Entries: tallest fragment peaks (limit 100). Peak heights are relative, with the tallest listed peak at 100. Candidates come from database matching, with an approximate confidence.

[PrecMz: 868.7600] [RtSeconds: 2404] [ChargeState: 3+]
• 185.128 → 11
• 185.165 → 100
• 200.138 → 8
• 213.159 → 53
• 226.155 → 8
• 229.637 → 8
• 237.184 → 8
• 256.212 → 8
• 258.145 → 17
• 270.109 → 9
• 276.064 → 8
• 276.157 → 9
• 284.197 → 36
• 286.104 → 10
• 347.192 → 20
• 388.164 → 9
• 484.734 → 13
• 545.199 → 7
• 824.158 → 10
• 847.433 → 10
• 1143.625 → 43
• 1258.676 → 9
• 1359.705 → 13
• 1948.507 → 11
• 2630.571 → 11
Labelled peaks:
- y2, 276.157
- y3, 347.192
- y7, 847.433
- y10, 1143.625
- y12, 1359.705
- b2, 213.159
- b3, 284.197
- y2-H2O, 258.145
- a2, 185.165
- int. IA, 185.128
- int. AK, 200.138
- int. DC[+57.0215], 276.064
- int. C[+57.0215]NL, 388.164
Peptide matches:
- VIAATDC[+57.0215]TGQEVTDPAKC[+57.0215]NLLAEK	90%
Modifications: carbamidomethylation on C7 and carbamidomethylation on C18 | Share of listed intensity explained: 75% | Cleavages seen: 7 of 23 | Protein: Alpha-2-HS-glycoprotein (Ahsg, P24090) | Protein positions: 202-225 | Measured neutral mass: 2603.258 Da | Specificity: one end was not made by the enzyme | Order not fixed by the main ion series: V1-I2, A4-V12, T13-D14, P15-K17, C18-L21, E23-K24

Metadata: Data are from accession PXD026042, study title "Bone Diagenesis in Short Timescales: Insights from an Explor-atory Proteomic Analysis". The sample derives from Rattus rattus. Sample conditions: material: limb bone; extract: acid-insoluble guanidine hydrochloride extract. The enzyme used for digestion was trypsin. The data come from Q Exactive HF.